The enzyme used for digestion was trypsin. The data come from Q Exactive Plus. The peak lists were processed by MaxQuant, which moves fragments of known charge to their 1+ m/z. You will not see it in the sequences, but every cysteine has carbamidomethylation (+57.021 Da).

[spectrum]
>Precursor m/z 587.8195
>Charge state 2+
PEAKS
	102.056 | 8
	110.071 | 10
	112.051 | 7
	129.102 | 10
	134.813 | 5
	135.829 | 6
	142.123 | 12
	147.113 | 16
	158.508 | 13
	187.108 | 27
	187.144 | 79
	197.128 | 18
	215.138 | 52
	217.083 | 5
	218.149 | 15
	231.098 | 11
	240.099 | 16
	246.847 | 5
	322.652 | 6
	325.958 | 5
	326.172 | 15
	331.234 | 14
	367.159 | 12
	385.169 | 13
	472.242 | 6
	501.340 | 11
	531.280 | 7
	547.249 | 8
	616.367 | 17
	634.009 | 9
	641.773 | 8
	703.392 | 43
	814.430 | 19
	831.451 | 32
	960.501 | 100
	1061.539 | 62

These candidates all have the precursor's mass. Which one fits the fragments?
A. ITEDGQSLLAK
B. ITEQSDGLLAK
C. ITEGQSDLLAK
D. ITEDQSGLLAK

It is B, ITEQSDGLLAK.

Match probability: 99%
Identified fragments: 960.501 y9, 187.144 a2, 1061.539 y10, 215.138 b2, 703.392 y7, 831.451 y8, 814.430 y8-NH3, 197.128 b2-H2O, 616.367 y6, 147.113 y1, 326.172 b3-H2O, 218.149 y2, 331.234 y3, 501.340 y5, 231.098 TE internal, 129.102 y1-H2O, 102.056 E immonium, 531.280 y10(2+), 472.242 b4